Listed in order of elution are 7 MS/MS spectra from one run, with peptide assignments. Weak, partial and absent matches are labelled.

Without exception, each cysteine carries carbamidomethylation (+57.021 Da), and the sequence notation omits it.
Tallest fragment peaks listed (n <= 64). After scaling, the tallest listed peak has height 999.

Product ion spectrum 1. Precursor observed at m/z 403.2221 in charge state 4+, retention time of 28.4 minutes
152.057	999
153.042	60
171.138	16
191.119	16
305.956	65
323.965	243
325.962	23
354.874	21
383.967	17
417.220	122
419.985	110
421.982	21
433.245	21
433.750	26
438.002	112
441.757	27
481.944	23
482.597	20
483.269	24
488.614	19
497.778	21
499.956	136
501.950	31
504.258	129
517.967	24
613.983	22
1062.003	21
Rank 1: FAQRKPHQISGGQR (0.60); or something else (0.40)
Assigned peaks:
152.057	999	n/a
153.042	60	n/a
171.138	16	n/a
191.119	16	a2
305.956	65	n/a
323.965	243	n/a
325.962	23	n/a
354.874	21	n/a
383.967	17	n/a
417.220	122	y4
419.985	110	n/a
421.982	21	n/a
433.245	21	b7^2+
433.750	26	n/a
438.002	112	n/a
441.757	27	n/a
481.944	23	n/a
482.597	20	n/a
483.269	24	n/a
488.614	19	n/a
497.778	21	n/a
499.956	136	n/a
501.950	31	n/a
504.258	129	y5
517.967	24	n/a
613.983	22	n/a
1062.003	21	n/a

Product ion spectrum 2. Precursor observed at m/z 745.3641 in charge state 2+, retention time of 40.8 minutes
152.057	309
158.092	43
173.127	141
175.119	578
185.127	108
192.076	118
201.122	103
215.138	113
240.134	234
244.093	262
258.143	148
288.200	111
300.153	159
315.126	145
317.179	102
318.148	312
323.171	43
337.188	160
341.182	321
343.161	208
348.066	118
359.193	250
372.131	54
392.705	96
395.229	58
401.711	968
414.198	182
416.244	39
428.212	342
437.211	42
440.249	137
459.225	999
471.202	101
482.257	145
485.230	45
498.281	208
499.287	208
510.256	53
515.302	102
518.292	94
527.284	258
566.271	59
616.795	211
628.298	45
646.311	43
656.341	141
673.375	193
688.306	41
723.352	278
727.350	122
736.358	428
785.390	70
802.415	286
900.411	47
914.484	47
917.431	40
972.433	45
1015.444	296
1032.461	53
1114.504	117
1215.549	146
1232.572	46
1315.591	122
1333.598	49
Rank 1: GSITVDDEGTPSRR (0.99)
Modified residues: none | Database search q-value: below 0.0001 | Protein's organism: Ruegeria pomeroyi
Assigned peaks:
152.057	309	n/a
158.092	43	y1-17
173.127	141	int. SI-28
175.119	578	y1
185.127	108	n/a
192.076	118	n/a
201.122	103	int. SI
215.138	113	int. IT
240.134	234	b3-18
244.093	262	n/a
258.143	148	b3
288.200	111	n/a
300.153	159	n/a
315.126	145	n/a
317.179	102	n/a
318.148	312	n/a
323.171	43	n/a
337.188	160	n/a
341.182	321	b4-18
343.161	208	int. GTPS
348.066	118	n/a
359.193	250	b4
372.131	54	n/a
392.705	96	y7-18^2+
395.229	58	n/a
401.711	968	y7^2+
414.198	182	n/a
416.244	39	n/a
428.212	342	n/a
437.211	42	n/a
440.249	137	b5-18
459.225	999	y8^2+
471.202	101	n/a
482.257	145	n/a
485.230	45	n/a
498.281	208	y4-17
499.287	208	n/a
510.256	53	n/a
515.302	102	y4
518.292	94	n/a
527.284	258	n/a
566.271	59	y10^2+
616.795	211	y11^2+
628.298	45	n/a
646.311	43	n/a
656.341	141	y6-17
673.375	193	y6
688.306	41	b7
723.352	278	n/a
727.350	122	n/a
736.358	428	parent-18^2+
785.390	70	y7-17
802.415	286	y7
900.411	47	y8-17
914.484	47	n/a
917.431	40	y8
972.433	45	n/a
1015.444	296	y9-17
1032.461	53	y9
1114.504	117	y10-17
1215.549	146	y11-17
1232.572	46	y11
1315.591	122	b13
1333.598	49	n/a

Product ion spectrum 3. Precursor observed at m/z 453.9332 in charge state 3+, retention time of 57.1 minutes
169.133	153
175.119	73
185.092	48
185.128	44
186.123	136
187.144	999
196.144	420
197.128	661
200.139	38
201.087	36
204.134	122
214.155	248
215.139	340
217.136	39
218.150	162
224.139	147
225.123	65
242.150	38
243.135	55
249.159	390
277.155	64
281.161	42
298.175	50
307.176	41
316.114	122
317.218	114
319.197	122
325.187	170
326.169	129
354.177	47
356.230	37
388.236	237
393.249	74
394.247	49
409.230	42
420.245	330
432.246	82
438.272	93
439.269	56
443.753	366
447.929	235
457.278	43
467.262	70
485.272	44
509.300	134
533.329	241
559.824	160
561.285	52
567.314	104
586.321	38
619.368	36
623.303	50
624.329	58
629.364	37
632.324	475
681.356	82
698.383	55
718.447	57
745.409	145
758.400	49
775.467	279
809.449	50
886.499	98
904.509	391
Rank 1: QITIEGGKITTAK (0.99)
Modified residues: none | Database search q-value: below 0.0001 | Protein's organism: Ruegeria pomeroyi
Assigned peaks:
169.133	153	n/a
175.119	73	n/a
185.092	48	n/a
185.128	44	n/a
186.123	136	int. GK
187.144	999	int. IT-28
196.144	420	n/a
197.128	661	int. IT-18
200.139	38	y2-18
201.087	36	n/a
204.134	122	n/a
214.155	248	a2
215.139	340	int. IT
217.136	39	n/a
218.150	162	y2
224.139	147	b2-18
225.123	65	b2-17
242.150	38	b2
243.135	55	int. IE
249.159	390	n/a
277.155	64	n/a
281.161	42	n/a
298.175	50	n/a
307.176	41	n/a
316.114	122	n/a
317.218	114	n/a
319.197	122	y3
325.187	170	b3-18
326.169	129	b3-17
354.177	47	n/a
356.230	37	int. GGKI
388.236	237	y8^2+
393.249	74	n/a
394.247	49	n/a
409.230	42	n/a
420.245	330	y4
432.246	82	n/a
438.272	93	b4-18
439.269	56	n/a
443.753	366	y9-18^2+
447.929	235	parent-18^3+
457.278	43	n/a
467.262	70	n/a
485.272	44	n/a
509.300	134	y10^2+
533.329	241	y5
559.824	160	y11^2+
561.285	52	n/a
567.314	104	b5-18
586.321	38	n/a
619.368	36	n/a
623.303	50	n/a
624.329	58	b6-18
629.364	37	n/a
632.324	475	n/a
681.356	82	b7-18
698.383	55	n/a
718.447	57	y7
745.409	145	n/a
758.400	49	n/a
775.467	279	y8
809.449	50	b8-18
886.499	98	y9-18
904.509	391	y9

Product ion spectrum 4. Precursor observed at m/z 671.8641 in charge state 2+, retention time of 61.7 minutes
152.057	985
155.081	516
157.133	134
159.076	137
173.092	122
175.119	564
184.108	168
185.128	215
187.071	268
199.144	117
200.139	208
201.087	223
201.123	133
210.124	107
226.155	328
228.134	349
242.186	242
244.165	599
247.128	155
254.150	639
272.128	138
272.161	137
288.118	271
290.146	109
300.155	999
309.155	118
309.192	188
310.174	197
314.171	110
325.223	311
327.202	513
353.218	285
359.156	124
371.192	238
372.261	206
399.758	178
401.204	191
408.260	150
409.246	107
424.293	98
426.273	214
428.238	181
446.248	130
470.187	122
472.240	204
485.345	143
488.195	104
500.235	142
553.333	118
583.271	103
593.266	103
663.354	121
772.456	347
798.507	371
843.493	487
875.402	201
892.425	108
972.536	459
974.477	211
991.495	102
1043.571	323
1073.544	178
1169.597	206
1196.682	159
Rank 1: ADLAEATGELKPK (0.99)
Modified residues: none | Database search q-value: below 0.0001 | Protein's organism: Ruegeria pomeroyi
Assigned peaks:
152.057	985	n/a
155.081	516	n/a
157.133	134	n/a
159.076	137	a2
173.092	122	n/a
175.119	564	n/a
184.108	168	n/a
185.128	215	n/a
187.071	268	b2
199.144	117	n/a
200.139	208	n/a
201.087	223	n/a
201.123	133	n/a
210.124	107	n/a
226.155	328	y2-18
228.134	349	n/a
242.186	242	n/a
244.165	599	y2
247.128	155	n/a
254.150	639	n/a
272.128	138	n/a
272.161	137	a3
288.118	271	int. TGE
290.146	109	n/a
300.155	999	b3
309.155	118	n/a
309.192	188	n/a
310.174	197	n/a
314.171	110	int. LAE
325.223	311	n/a
327.202	513	y6-18^2+
353.218	285	n/a
359.156	124	int. EATG
371.192	238	b4
372.261	206	y3
399.758	178	n/a
401.204	191	int. TGEL
408.260	150	n/a
409.246	107	n/a
424.293	98	n/a
426.273	214	n/a
428.238	181	n/a
446.248	130	n/a
470.187	122	n/a
472.240	204	a5
485.345	143	y4
488.195	104	n/a
500.235	142	b5
553.333	118	n/a
583.271	103	n/a
593.266	103	n/a
663.354	121	parent-17^2+
772.456	347	y7
798.507	371	n/a
843.493	487	y8
875.402	201	n/a
892.425	108	n/a
972.536	459	y9
974.477	211	n/a
991.495	102	n/a
1043.571	323	y10
1073.544	178	n/a
1169.597	206	n/a
1196.682	159	n/a

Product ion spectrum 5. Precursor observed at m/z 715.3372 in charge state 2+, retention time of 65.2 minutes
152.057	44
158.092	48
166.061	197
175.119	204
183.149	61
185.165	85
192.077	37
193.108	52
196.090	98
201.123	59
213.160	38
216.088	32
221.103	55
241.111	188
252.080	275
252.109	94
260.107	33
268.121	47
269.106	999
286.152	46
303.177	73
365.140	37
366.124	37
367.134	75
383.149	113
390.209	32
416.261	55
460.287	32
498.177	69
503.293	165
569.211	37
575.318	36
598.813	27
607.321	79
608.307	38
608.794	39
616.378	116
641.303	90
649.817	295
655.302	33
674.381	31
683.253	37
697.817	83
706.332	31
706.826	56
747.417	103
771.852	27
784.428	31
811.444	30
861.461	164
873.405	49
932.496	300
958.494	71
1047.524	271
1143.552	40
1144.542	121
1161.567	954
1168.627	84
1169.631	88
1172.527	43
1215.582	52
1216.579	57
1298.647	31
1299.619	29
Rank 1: MHNDANMLSLGAR (0.70); or MHNDANMLSIGAR (0.25)
The sequence fits with Ile and with Leu.
Assigned peaks (top candidate):
152.057	44	n/a
158.092	48	y1-17
166.061	197	n/a
175.119	204	y1
183.149	61	n/a
185.165	85	n/a
192.077	37	n/a
193.108	52	n/a
196.090	98	n/a
201.123	59	int. LS
213.160	38	n/a
216.088	32	n/a
221.103	55	n/a
241.111	188	a2
252.080	275	n/a
252.109	94	int. HN
260.107	33	n/a
268.121	47	n/a
269.106	999	b2
286.152	46	y3-17
303.177	73	y3
365.140	37	b3-18
366.124	37	b3-17
367.134	75	int. HND
383.149	113	b3
390.209	32	n/a
416.261	55	y4
460.287	32	n/a
498.177	69	b4
503.293	165	y5
569.211	37	b5
575.318	36	n/a
598.813	27	n/a
607.321	79	n/a
608.307	38	n/a
608.794	39	n/a
616.378	116	y6
641.303	90	y12-17^2+
649.817	295	y12^2+
655.302	33	n/a
674.381	31	n/a
683.253	37	b6
697.817	83	n/a
706.332	31	parent-18^2+
706.826	56	parent-17^2+
747.417	103	y7
771.852	27	n/a
784.428	31	n/a
811.444	30	n/a
861.461	164	y8
873.405	49	n/a
932.496	300	y9
958.494	71	n/a
1047.524	271	y10
1143.552	40	y11-18
1144.542	121	y11-17
1161.567	954	y11
1168.627	84	n/a
1169.631	88	n/a
1172.527	43	n/a
1215.582	52	n/a
1216.579	57	n/a
1298.647	31	n/a
1299.619	29	n/a
Likely also present: VISGMEHVDAITR (2+, m/z 714.37): b2 213.160, y4 460.287, y5 575.318, y6 674.381, y7 811.444, y11 1215.582

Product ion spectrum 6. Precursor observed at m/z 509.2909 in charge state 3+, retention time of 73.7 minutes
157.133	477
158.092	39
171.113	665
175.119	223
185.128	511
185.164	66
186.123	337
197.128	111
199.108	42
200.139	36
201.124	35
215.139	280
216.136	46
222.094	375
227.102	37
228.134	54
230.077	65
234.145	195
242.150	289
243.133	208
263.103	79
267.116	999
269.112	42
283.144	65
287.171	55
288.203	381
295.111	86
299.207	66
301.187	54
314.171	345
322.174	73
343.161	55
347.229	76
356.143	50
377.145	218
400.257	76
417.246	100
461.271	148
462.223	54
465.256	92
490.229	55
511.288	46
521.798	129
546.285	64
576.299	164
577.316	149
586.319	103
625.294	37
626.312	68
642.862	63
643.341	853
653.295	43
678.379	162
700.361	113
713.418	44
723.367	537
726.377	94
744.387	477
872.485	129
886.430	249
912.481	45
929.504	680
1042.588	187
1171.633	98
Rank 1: AVALEIGKTPEEIR (0.99)
Modified residues: none | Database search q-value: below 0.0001 | Protein's organism: Ruegeria pomeroyi
Assigned peaks:
157.133	477	int. AL-28
158.092	39	y1-17
171.113	665	b2
175.119	223	y1
185.128	511	int. AL
185.164	66	n/a
186.123	337	int. GK
197.128	111	n/a
199.108	42	int. TP
200.139	36	n/a
201.124	35	n/a
215.139	280	int. LE-28
216.136	46	n/a
222.094	375	n/a
227.102	37	int. PE
228.134	54	n/a
230.077	65	n/a
234.145	195	n/a
242.150	289	b3
243.133	208	int. LE
263.103	79	n/a
267.116	999	n/a
269.112	42	n/a
283.144	65	n/a
287.171	55	int. GKT
288.203	381	y2
295.111	86	n/a
299.207	66	int. IGK
301.187	54	n/a
314.171	345	int. ALE
322.174	73	y5^2+
343.161	55	n/a
347.229	76	n/a
356.143	50	int. PEE
377.145	218	n/a
400.257	76	int. IGKT
417.246	100	y3
461.271	148	n/a
462.223	54	n/a
465.256	92	y8^2+
490.229	55	n/a
511.288	46	n/a
521.798	129	y9^2+
546.285	64	y4
576.299	164	n/a
577.316	149	y10-18^2+
586.319	103	y10^2+
625.294	37	n/a
626.312	68	y5-17
642.862	63	y11^2+
643.341	853	y5
653.295	43	n/a
678.379	162	y12^2+
700.361	113	n/a
713.418	44	n/a
723.367	537	n/a
726.377	94	y6-18
744.387	477	y6
872.485	129	y7
886.430	249	n/a
912.481	45	y8-17
929.504	680	y8
1042.588	187	y9
1171.633	98	y10
Likely also present: MYFDNLSK (2+, m/z 509.24): y2 234.145, b2 295.111, y3 347.229, y4 461.271, y5 576.299, y6 723.367, y7 886.430

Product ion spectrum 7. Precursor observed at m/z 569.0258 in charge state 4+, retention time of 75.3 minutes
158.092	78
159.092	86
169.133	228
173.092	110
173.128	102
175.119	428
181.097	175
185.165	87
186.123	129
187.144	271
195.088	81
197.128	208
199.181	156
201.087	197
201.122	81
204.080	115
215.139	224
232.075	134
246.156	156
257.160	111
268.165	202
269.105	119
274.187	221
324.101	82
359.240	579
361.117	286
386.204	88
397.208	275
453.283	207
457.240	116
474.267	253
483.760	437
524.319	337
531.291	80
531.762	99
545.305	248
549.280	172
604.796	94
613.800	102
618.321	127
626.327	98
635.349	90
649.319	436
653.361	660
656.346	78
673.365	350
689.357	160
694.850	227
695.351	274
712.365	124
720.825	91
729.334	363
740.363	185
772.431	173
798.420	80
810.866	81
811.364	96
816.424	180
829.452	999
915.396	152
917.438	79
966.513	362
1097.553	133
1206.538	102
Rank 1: AGKPVAEYCAEMHGVQADIAR (0.99)
Modified residues: only the fixed ones | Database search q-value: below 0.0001 | Protein's organism: Ruegeria pomeroyi
Assigned peaks:
158.092	78	y1-17
159.092	86	n/a
169.133	228	int. PV-28
173.092	110	int. AE-28
173.128	102	n/a
175.119	428	y1
181.097	175	n/a
185.165	87	n/a
186.123	129	int. GK
187.144	271	n/a
195.088	81	int. HG
197.128	208	int. PV
199.181	156	n/a
201.087	197	int. AE
201.122	81	n/a
204.080	115	int. CA-28
215.139	224	n/a
232.075	134	int. CA
246.156	156	y2
257.160	111	b3
268.165	202	int. PVA
269.105	119	int. MH
274.187	221	n/a
324.101	82	int. YC
359.240	579	y3
361.117	286	int. CAE
386.204	88	n/a
397.208	275	int. PVAE
453.283	207	b5
457.240	116	y4-17
474.267	253	y4
483.760	437	y9^2+
524.319	337	b6
531.291	80	n/a
531.762	99	n/a
545.305	248	y5
549.280	172	y10^2+
604.796	94	y11-18^2+
613.800	102	y11^2+
618.321	127	n/a
626.327	98	n/a
635.349	90	b7-18
649.319	436	y12^2+
653.361	660	b7
656.346	78	n/a
673.365	350	y6
689.357	160	n/a
694.850	227	n/a
695.351	274	n/a
712.365	124	n/a
720.825	91	y13-17^2+
729.334	363	y13^2+
740.363	185	n/a
772.431	173	y7
798.420	80	b8-18
810.866	81	y14^2+
811.364	96	y14^2+ isotope
816.424	180	b8
829.452	999	y8
915.396	152	n/a
917.438	79	n/a
966.513	362	y9
1097.553	133	y10
1206.538	102	n/a

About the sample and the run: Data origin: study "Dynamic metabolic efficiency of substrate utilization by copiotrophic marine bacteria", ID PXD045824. Species listed for the study: Alteromonas macleodii and Ruegeria pomeroyi DSS-3. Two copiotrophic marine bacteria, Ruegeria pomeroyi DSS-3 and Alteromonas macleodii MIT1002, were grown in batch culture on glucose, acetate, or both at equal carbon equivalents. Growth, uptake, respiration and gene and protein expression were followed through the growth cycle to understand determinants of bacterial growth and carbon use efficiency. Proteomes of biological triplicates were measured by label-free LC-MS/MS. Conditions of this sample: strain: DSS-3; material: cells; medium: glucose + acetate. Peptides were produced with trypsin as the protease. Recorded on Orbitrap Fusion.